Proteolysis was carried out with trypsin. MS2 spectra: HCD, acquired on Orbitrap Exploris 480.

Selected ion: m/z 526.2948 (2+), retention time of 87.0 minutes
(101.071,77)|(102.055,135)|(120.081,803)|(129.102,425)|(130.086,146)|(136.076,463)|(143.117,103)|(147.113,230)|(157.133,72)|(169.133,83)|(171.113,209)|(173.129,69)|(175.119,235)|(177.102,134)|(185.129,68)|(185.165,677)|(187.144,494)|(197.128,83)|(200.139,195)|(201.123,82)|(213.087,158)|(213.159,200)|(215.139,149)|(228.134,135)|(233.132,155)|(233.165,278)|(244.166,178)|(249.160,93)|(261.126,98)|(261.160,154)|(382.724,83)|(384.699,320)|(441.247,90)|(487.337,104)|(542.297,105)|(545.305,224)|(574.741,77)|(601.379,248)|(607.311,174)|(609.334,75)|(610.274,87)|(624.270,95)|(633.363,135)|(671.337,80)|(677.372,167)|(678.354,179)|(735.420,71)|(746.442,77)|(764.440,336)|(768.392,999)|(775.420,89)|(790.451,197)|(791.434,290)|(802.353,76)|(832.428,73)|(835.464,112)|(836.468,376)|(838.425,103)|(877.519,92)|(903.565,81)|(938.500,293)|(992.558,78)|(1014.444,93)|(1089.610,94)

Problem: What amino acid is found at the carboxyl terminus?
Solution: Lysine, K.

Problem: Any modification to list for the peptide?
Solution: Modifications to report: none.

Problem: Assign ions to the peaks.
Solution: {"147.113": "y1+", "441.247": "y3+", "542.297": "y4+", "671.337": "y5+", "768.392": "y6+", "384.699": "y6++", "938.500": "y8+", "171.113": "b2+", "129.102": "y1-H2O+", "130.086": "y1-NH3+", "143.117": "a2+", "102.055": "immonium E", "120.081": "immonium F"}

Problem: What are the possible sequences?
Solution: LGLPETFFK (prob. 0.99)
Looks chimeric with: VINLDKDSEPDIYNAIKR/4 at m/z 526.53, with y1+ 175.119, b2+ 213.159, y4+ 487.337, y5+ 601.379, y6+ 764.440, y7+ 877.519, y9+ 1089.610